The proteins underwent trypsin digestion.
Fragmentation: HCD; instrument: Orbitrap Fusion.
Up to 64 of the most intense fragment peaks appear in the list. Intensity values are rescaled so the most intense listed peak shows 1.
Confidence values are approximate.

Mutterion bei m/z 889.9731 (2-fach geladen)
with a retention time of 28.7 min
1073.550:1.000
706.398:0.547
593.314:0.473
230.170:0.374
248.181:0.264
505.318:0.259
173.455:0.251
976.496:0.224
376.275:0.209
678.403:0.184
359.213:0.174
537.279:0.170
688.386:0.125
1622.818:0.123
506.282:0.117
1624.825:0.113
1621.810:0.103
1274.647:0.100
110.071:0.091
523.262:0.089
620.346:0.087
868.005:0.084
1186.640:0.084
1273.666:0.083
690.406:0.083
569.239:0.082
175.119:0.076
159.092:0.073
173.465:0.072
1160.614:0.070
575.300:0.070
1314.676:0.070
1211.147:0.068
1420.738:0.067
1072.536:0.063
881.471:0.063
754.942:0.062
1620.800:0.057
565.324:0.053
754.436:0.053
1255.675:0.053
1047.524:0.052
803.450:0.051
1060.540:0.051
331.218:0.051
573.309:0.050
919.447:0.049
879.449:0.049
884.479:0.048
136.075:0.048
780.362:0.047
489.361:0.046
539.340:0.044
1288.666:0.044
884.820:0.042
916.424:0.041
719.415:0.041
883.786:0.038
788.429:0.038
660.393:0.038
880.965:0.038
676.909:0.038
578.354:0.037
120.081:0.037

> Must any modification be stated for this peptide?
Yes. The peptide carries the following: a TMT 6/10/11-plex tag on the N-terminus, carbamidomethylation on C7 and a TMT 6/10/11-plex tag on K11.

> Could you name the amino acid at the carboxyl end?
K, that is, lysine.

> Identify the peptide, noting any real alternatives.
{"[+229.1629]-EFSLPPC[+57.0215]VDEK[+229.1629]": "99%"}

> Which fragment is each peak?
imm. F 120.081
intact tag 230.170
a1 331.218
b1 359.213
y1 376.275
y2 505.318
b2 506.282
y7²⁺ 537.279
a3 565.324
int PPC[+57.0215]VD 569.239
b3-H2O 575.300
b3 593.314
y3 620.346
a4 678.403
b4-H2O 688.386
b4 706.398
y4 719.415
b5 803.450
y5 879.449
prec-H2O²⁺ 880.965
prec-H2O²⁺ isotope 881.471
y6 976.496
b7 1060.540
y7 1073.550
y8 1186.640
y9 1273.666
y10 1420.738

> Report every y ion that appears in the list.
y1, y2, y3, y4, y5, y6, y7, y8, y9 and y10.

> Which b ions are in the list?
b1, b2, b3, b4, b5 and b7.

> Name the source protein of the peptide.
Outer dense fiber protein 1 (ODF1, Q14990), residues 174 to 184.

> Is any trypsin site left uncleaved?
Missed sites: 0.